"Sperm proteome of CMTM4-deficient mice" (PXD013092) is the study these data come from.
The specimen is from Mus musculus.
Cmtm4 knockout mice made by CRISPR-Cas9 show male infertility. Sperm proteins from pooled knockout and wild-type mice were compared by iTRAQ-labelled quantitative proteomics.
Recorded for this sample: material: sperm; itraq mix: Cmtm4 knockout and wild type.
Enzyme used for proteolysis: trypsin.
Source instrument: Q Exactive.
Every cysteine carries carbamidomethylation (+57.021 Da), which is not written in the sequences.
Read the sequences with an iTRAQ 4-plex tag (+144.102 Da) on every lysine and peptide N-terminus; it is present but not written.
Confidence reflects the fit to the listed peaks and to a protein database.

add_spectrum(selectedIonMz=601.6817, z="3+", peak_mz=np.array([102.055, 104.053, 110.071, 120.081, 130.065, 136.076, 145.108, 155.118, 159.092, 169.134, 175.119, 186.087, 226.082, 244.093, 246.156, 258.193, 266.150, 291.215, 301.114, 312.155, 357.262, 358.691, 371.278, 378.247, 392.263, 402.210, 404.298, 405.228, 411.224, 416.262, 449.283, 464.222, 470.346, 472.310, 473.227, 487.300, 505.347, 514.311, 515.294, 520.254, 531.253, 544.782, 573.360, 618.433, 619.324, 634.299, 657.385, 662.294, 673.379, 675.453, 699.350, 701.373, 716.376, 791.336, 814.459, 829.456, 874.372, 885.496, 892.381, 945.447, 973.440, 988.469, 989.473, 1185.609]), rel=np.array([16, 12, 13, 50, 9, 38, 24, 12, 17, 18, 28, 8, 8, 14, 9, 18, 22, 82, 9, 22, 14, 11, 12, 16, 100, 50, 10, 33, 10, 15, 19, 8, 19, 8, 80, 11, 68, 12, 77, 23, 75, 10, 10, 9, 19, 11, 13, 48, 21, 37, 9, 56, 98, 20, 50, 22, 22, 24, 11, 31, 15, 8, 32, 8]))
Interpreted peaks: y1 +K = 291.215, y2 +T = 392.263, y3 +I = 505.347, y4 +L = 618.433, y5 +G = 675.453, b2 +EQ = 402.210, b3 +L = 515.294, b4 +W = 701.373, b5 +L = 814.459, b6 +A = 885.496, b9 +NEG = 1185.609, a1 = 246.156, a3 = 487.300, a4 = 673.379, int(NEG) = 301.114, E immonium = 102.055, W immonium = 159.092, cleaved tag = 145.108
Candidates: {"EQLWLANEGLITK": 0.99}
Mods: only the fixed ones | Calculated monoisotopic mass: 1802.0182 Da | Error: +2.8 ppm | Matched intensity: 40% | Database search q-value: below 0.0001 | Protein's organism: Mus musculus